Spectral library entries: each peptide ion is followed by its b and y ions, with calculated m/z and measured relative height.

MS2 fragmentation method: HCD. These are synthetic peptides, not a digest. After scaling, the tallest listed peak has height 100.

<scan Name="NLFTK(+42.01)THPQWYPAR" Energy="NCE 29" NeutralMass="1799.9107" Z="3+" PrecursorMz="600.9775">
<mz>1155.569 1054.522 917.463 843.941 820.410 787.399 778.388 713.865 692.352 663.341 578.288 527.765 506.272 476.250 459.235 375.203 343.209 228.134 175.119</mz>
<intensity>4 6 34 2 1 100 13 53 5 15 6 4 5 2 8 7 7 15 3</intensity>
<assignment>"y9" "y8" "y7" "y13^2+" "y6" "y12^2+" "b12^2+" "y11^2+" "y5" "y10^2+" "y9^2+" "y8^2+" "y4" "b4" "y7^2+" "b3" "y3" "b2" "y1"</assignment>
</scan>

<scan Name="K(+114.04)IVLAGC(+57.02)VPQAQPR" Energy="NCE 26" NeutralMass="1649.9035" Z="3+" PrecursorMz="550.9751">
<mz>955.539 856.471 795.447 696.379 639.419 599.326 568.382 478.273 471.267 455.298 428.739 400.230 398.227 348.693 320.213 272.172</mz>
<intensity>18 29 3 100 6 6 3 1 8 2 4 2 3 58 1 3</intensity>
<assignment>"b8" "b7" "y7" "y6" "b5" "y5" "b4" "b8^2+" "y4" "b3" "b7^2+" "y3" "y7^2+" "y6^2+" "b5^2+" "y2"</assignment>
</scan>

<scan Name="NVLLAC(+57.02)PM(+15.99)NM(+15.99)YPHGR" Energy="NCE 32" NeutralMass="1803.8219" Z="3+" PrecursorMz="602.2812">
<mz>1365.550 1294.513 1134.482 1037.429 890.394 796.363 776.351 768.407 739.820 683.279 647.760 629.315 567.745 519.218 466.252 440.287 369.199 327.203 232.140 214.119 175.119</mz>
<intensity>2 4 39 3 15 7 7 8 7 14 32 19 100 5 50 4 6 41 20 62 8</intensity>
<assignment>"y11" "y10" "y9" "y8" "y7" "y13^2+" "y6" "b7" "y12^2+" "y11^2+" "y10^2+" "y5" "y9^2+" "y8^2+" "y4" "b4" "y3" "b3" "y2" "b2" "y1"</assignment>
</scan>

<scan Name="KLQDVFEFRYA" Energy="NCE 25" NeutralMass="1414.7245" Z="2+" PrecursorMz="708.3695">
<mz>1287.637 1174.553 1046.494 1007.520 931.467 860.451 832.399 731.409 685.330 663.846 644.322 587.780 584.340 582.314 556.288 485.272 409.219 370.245 253.118 242.186</mz>
<intensity>51 100 65 4 65 29 99 12 33 26 9 15 42 42 57 44 13 27 7 31</intensity>
<assignment>"y10" "y9" "y8" "b8" "y7" "b7" "y6" "b6" "y5" "b10^2+" "y10^2+" "y9^2+" "b5" "b9^2+" "y4" "b4" "y3" "b3" "y2" "b2"</assignment>
</scan>

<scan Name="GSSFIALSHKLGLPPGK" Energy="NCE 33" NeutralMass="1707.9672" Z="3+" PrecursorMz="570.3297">
<mz>1217.736 1146.699 1033.615 946.583 809.524 782.964 739.448 681.429 665.914 609.372 573.853 568.345 517.311 511.324 473.795 405.266 398.240 379.161 301.187 232.093 204.134 147.113 145.061</mz>
<intensity>2 2 8 6 12 16 19 16 51 70 19 10 19 3 11 2 100 5 24 2 4 8 11</intensity>
<assignment>"y12" "y11" "y10" "y9" "y8" "y15^2+" "y14^2+" "y7" "y13^2+" "y12^2+" "y11^2+" "y6" "y10^2+" "y5" "y9^2+" "y8^2+" "y4" "b4" "y3" "b3" "y2" "y1" "b2"</assignment>
</scan>

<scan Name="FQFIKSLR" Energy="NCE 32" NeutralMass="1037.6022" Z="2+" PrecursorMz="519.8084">
<mz>891.541 763.482 616.414 536.287 503.330 446.274 423.203 382.245 375.235 308.711 288.203 276.134 252.169 175.119</mz>
<intensity>6 100 36 1 39 9 14 19 16 2 4 53 2 18</intensity>
<assignment>"y7" "y6" "y5" "b4" "y4" "y7^2+" "b3" "y6^2+" "y3" "y5^2+" "y2" "b2" "y4^2+" "y1"</assignment>
</scan>

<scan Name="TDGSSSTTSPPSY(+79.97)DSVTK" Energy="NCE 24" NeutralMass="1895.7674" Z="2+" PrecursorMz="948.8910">
<mz>1536.646 1449.615 1362.583 1261.535 1160.487 1073.455 976.402 840.854 824.327 812.343 792.318 768.827 737.295 636.247 537.231 535.199 434.261 361.135 248.160 147.113</mz>
<intensity>1 6 7 12 26 100 6 7 15 1 1 1 4 3 1 3 1 2 4 1</intensity>
<assignment>"y14" "y13" "y12" "y11" "y10" "y9" "y8" "y16^2+" "b9" "y15^2+" "y6" "y14^2+" "b8" "b7" "y9^2+" "b6" "y4" "b4" "y2" "y1"</assignment>
</scan>

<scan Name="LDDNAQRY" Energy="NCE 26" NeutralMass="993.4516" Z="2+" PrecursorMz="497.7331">
<mz>881.375 813.385 766.348 657.284 651.321 537.278 529.225 466.241 458.188 407.196 383.678 344.145 338.182 229.118 182.081</mz>
<intensity>79 6 100 2 29 33 8 38 6 8 2 14 20 49 8</intensity>
<assignment>"y7" "b7" "y6" "b6" "y5" "y4" "b5" "y3" "b4" "b7^2+" "y6^2+" "b3" "y2" "b2" "y1"</assignment>
</scan>

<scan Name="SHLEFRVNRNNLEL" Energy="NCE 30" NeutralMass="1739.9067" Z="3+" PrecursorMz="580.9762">
<mz>827.445 805.413 758.915 740.892 702.373 684.350 637.852 564.318 467.225 338.182 225.098 132.102</mz>
<intensity>2 7 100 3 32 3 15 2 2 7 47 3</intensity>
<assignment>"y13^2+" "b13^2+" "y12^2+" "b12^2+" "y11^2+" "b11^2+" "y10^2+" "y9^2+" "b4" "b3" "b2" "y1"</assignment>
</scan>

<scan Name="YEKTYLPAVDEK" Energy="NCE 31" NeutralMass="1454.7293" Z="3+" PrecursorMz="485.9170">
<mz>798.403 771.425 685.319 658.341 582.319 561.288 522.256 490.251 448.232 421.208 391.182 386.216 343.163 329.674 293.113 276.155 147.113</mz>
<intensity>11 2 20 100 1 33 6 22 1 5 20 18 2 72 10 33 16</intensity>
<assignment>"b6" "y7" "b5" "y6" "y10^2+" "y5" "b4" "y4" "b7^2+" "b3" "y3" "y7^2+" "b5^2+" "y6^2+" "b2" "y2" "y1"</assignment>
</scan>

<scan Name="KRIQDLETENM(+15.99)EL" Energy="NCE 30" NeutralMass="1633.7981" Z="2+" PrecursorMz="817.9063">
<mz>1374.668 1227.633 1113.590 984.547 883.500 754.457 752.359 687.838 641.373 614.320 557.299 526.346 522.223 492.777 442.253 408.180 398.287 285.203 261.145 132.102</mz>
<intensity>6 41 75 28 95 42 100 87 74 77 18 24 23 9 5 33 6 9 9 7</intensity>
<assignment>"b11" "b10" "b9" "b8" "b7" "b6" "b12^2+" "b11^2+" "b5" "b10^2+" "b9^2+" "b4" "y4" "b8^2+" "b7^2+" "y3" "b3" "b2" "y2" "y1"</assignment>
</scan>